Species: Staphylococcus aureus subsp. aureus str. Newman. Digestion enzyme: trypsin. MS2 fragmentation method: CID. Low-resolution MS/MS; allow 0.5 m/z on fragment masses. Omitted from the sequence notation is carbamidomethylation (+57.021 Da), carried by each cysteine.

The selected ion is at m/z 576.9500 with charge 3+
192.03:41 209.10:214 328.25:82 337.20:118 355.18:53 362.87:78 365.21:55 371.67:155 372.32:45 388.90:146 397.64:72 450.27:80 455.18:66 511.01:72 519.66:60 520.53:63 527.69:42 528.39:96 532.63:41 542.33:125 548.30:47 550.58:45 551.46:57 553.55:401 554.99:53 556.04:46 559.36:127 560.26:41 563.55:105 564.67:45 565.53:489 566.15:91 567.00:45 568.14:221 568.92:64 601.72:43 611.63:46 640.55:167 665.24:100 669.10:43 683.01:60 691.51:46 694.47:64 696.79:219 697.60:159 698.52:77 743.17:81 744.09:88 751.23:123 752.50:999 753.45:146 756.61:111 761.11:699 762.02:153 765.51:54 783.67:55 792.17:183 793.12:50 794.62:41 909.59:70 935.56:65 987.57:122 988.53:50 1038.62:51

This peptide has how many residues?
14 residues.

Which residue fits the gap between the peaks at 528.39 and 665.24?
The gap equals 136.85 and corresponds to histidine (H), which has a residue mass of 137.06.

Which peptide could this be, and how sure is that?
AHQLIQEDEHYFAK
Estimated confidence: 99%

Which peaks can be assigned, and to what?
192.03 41 none
209.10 214 b(2)
328.25 82 none
337.20 118 b(3)
355.18 53 none
362.87 78 none
365.21 55 y(3)
371.67 155 none
372.32 45 none
388.90 146 none
397.64 72 none
450.27 80 b(4)
455.18 66 y(7)^2+
511.01 72 none
519.66 60 y(8)^2+
520.53 63 none
527.69 42 none
528.39 96 y(4)
532.63 41 none
542.33 125 none
548.30 47 none
550.58 45 none
551.46 57 none
553.55 401 y(13)^3+
554.99 53 none
556.04 46 none
559.36 127 none
560.26 41 none
563.55 105 b(5)
564.67 45 b(5) iso1
565.53 489 none
566.15 91 none
567.00 45 none
568.14 221 none
568.92 64 none
601.72 43 none
611.63 46 none
640.55 167 y(10)^2+
665.24 100 y(5)
669.10 43 none
683.01 60 b(11)^2+
691.51 46 b(6)
694.47 64 none
696.79 219 y(11)^2+
697.60 159 none
698.52 77 none
743.17 81 none
744.09 88 none
751.23 123 none
752.50 999 none
753.45 146 none
756.61 111 b(12)^2+
761.11 699 y(12)^2+
762.02 153 none
765.51 54 none
783.67 55 none
792.17 183 b(13)^2+
793.12 50 none
794.62 41 none
909.59 70 y(7)
935.56 65 b(8)
987.57 122 none
988.53 50 none
1038.62 51 y(8)